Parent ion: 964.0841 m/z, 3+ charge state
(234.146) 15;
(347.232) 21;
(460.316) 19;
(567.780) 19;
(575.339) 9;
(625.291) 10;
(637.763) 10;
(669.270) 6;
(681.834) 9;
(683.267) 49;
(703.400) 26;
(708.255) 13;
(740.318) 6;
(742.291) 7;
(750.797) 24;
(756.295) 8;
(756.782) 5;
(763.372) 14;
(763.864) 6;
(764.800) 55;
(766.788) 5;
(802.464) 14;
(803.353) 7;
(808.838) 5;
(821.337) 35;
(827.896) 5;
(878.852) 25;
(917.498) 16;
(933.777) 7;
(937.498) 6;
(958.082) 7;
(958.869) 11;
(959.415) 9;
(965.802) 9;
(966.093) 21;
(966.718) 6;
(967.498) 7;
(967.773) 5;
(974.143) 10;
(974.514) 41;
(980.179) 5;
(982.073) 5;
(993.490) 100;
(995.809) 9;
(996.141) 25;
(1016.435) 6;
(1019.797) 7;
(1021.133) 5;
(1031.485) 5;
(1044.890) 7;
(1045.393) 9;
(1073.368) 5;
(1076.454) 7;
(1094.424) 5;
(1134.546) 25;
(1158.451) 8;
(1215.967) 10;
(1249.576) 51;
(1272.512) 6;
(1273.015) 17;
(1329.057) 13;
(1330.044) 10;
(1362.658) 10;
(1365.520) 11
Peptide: none found

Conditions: The sample analysed here came from Adineta vaga. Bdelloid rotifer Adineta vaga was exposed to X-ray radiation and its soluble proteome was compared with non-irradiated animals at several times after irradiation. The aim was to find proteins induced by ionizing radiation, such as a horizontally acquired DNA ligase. Conditions of this sample: material: whole animal soluble protein extract. Digestion of the proteins employed trypsin. MS/MS acquired on timsTOF Pro.